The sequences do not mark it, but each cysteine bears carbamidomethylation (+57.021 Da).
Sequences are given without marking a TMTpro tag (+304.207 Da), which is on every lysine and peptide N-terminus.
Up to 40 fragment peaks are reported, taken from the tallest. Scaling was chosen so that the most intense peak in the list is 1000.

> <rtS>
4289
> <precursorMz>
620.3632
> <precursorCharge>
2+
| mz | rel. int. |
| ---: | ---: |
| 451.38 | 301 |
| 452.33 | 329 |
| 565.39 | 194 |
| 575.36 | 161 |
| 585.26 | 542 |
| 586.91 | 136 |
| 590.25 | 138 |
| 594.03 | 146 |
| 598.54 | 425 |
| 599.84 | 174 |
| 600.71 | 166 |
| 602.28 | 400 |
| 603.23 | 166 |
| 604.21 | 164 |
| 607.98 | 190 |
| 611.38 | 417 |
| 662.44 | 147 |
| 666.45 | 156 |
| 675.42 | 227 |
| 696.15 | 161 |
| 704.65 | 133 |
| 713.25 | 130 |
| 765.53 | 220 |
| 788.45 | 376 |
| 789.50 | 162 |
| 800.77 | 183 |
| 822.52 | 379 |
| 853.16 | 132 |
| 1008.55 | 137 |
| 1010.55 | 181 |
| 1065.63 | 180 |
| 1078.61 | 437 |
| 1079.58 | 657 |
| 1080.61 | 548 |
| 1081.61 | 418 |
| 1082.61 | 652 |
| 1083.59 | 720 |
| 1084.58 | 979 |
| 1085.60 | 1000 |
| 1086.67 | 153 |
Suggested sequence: FITVGWGR
Probability: 0.99
Mods: only the fixed ones
Molecular formula: C53[13C]7H91N13[15N]2O13
Intensity explained: 22%
Taxon: Homo sapiens
Neutral mass: 1238.712 Da
Fragment ions:
parent-H2O 2+: 611.38
b5: 822.52
y7: 788.45
b1: 452.33
y6: 675.42
b4: 765.53
b2: 565.39
b7: 1065.63
y7 M+1: 789.50
b3: 666.45
b6: 1008.55

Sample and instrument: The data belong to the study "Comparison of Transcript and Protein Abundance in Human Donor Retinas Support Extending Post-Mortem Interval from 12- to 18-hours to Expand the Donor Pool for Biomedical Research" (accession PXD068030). Derived from Homo sapiens. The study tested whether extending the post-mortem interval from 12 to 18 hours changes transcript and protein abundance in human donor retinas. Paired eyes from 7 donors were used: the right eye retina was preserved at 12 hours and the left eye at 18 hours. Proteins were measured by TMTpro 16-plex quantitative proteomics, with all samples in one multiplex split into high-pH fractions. Recorded for this sample: material: retina (macular punch inferior to fovea); mixed in multiplex: post-mortem interval 12 h and 18 h, 7 donors; fraction: high pH fraction 34% acetonitrile. Cleavage enzyme: trypsin. Data were collected with CID fragmentation on Orbitrap Eclipse. The fragment scans are low resolution (about ±0.5 m/z).